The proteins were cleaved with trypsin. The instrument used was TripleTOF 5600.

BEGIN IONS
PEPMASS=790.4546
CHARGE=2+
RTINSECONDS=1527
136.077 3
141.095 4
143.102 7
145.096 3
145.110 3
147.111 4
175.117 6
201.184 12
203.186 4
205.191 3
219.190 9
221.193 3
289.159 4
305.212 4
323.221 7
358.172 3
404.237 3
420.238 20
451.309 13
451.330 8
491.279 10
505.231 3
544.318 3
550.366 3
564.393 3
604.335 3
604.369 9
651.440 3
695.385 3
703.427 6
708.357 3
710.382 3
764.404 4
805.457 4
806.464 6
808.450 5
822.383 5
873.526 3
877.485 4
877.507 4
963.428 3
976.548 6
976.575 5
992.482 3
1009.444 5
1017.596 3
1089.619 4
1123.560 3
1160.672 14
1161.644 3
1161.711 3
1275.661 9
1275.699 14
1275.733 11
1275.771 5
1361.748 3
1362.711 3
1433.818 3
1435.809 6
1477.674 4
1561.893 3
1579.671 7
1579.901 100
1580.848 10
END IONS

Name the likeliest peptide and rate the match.
1) [+304.2054]-DAIVLGYQLQR (0.99)

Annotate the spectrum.
136.077 Imm-Y
175.117 y(1)
305.212 tag ion
420.238 b(1)
491.279 b(2)
544.318 y(4)
604.369 b(3)
703.427 b(4)
764.404 y(6)
873.526 b(6)
877.485 y(7)
976.548 y(8)
1160.672 y(10)
1579.901 precursor

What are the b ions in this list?
b1, b2, b3, b4 and b6.